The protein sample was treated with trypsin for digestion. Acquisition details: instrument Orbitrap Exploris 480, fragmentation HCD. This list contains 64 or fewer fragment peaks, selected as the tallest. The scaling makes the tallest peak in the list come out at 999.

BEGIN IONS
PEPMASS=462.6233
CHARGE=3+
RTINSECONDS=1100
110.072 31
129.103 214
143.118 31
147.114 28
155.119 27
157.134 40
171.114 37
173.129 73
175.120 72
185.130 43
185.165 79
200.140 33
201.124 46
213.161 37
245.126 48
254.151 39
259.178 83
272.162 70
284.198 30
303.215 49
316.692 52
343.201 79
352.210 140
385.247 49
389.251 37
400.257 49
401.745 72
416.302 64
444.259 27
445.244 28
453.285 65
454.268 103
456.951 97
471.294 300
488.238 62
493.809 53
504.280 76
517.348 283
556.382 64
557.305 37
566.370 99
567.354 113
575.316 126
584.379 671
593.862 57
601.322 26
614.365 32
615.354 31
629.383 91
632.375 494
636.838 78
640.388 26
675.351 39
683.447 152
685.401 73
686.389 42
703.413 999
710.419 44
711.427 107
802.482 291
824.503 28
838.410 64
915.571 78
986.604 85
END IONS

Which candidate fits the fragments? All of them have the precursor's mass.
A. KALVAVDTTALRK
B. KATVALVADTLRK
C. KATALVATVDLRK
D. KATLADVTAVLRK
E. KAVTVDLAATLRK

KATVALVADTLRK (B).

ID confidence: 0.99
Annotation:
y6	703.413
b6	584.379
y5	632.375
b5	471.294
y7	802.482
y4	517.348
y1-H2O	129.103
b7	683.447
y6^2+	352.210
b6-NH3	567.354
b5-NH3	454.268
b6-H2O	566.370
prec-NH3^3+	456.951
y12^2+	629.383
y9	986.604
y4^2+	259.178
int. LV-CO	185.165
y6-H2O^2+	343.201
y8	915.571
y6-H2O	685.401
int. TV-CO	173.129
y7^2+	401.745
int. ATV	272.162
b5-H2O	453.285
y3	416.302
a6	556.382
y11^2+	593.862
y9^2+	493.809
y5^2+	316.692
int. TVAL	385.247
y2	303.215
b4	400.257
int. TV	201.124
int. AL	185.130
y6-NH3	686.389
int. AL-CO	157.134
int. ATV-H2O	254.151
int. VA	171.114
int. LV	213.161
b2	200.140
y5-H2O	614.365
y5-NH3	615.354
int. VA-CO	143.118
int. VAL	284.198
y1	147.114